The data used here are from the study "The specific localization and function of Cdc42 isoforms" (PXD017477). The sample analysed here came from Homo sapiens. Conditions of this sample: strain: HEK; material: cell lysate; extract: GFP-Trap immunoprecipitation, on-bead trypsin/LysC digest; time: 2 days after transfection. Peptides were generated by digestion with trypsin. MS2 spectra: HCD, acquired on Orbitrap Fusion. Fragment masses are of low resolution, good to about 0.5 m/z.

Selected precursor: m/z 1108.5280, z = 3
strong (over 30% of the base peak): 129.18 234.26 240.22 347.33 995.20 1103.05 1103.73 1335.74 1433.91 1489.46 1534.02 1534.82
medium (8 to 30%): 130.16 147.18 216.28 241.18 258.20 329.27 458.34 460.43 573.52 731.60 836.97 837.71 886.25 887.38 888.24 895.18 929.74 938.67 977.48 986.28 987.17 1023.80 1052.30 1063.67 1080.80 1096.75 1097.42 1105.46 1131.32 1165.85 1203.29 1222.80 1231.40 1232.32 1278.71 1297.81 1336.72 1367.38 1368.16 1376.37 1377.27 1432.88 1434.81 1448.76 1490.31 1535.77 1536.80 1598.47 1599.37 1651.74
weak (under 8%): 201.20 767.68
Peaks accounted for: 129.18 (y1-H2O), 147.18 (y1), 216.28 (y2-H2O), 234.26 (y2), 240.22 (b2-H2O), 258.20 (b2), 329.27 (y3-H2O), 347.33 (y3), 460.43 (y4), 573.52 (y5), 731.60 (y7), 836.97 (y18++), 895.18 (b16++), 938.67 (b17++), 977.48 (b9), 995.20 (b18++), 1023.80 (b19++), 1052.30 (b20++), 1063.67 (y11), 1080.80 (b21++), 1105.46 (b10), 1131.32 (b22++), 1203.29 (b24++), 1222.80 (b25-H2O++), 1278.71 (y14), 1335.74 (y15), 1336.72 (y15 isotope), 1367.38 (b28-H2O++), 1376.37 (b28++), 1432.88 (b29++), 1448.76 (y16), 1489.46 (b30++), 1534.02 (y31++), 1598.47 (y32++), 1651.74 (b15)
Assignment: KESE[-18.0106]SCDCLQGFQLTHSLGGGTGSGMGTLLISK, very low, 15%; else KES[-18.0106]ESCDCLQGFQLTHSLGGGTGSGMGTLLISK, very low, 10%; else KESESCD[-18.0106]CLQGFQLTHSLGGGTGSGMGTLLISK, very low, 5%; else KESES[-18.0106]CDCLQGFQLTHSLGGGTGSGMGTLLISK, very low, 5%
Positional isomers that this scan does not fully resolve.